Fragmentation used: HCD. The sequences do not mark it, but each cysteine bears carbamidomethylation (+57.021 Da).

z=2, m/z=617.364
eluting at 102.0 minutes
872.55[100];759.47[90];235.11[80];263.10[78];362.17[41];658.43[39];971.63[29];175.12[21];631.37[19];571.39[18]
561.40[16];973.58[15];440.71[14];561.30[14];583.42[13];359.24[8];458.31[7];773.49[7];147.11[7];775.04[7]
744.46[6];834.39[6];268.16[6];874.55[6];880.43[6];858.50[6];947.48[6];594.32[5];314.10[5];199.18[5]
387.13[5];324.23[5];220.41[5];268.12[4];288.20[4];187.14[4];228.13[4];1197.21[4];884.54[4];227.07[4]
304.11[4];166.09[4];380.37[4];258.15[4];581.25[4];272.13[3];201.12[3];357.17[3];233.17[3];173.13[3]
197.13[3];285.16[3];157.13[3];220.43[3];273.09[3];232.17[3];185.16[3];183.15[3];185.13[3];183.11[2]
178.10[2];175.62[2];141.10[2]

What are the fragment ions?
872.55 y8, 759.47 y7, 235.11 a2, 263.10 b2, 362.17 b3, 658.43 y6, 971.63 y9, 175.12 y1, 571.39 y5, 359.24 y3, 458.31 y4, 288.20 y2, 201.12 int. SL, 173.13 int. SL-CO, 157.13 int. AL-CO, 185.13 int. AL, 183.11 int. SL-H2O

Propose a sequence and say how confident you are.
DFVLTSLVALR, 99%

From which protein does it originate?
Regulator of microtubule dynamics protein 3 (RMDN3, Q96TC7), residues 95 to 105.

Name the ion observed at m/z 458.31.
Identity of m/z 458.31: y4 - the last 4 residues (VALR), charge 1+.

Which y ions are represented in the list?
y1, y2, y3, y4, y5, y6, y7, y8 and y9.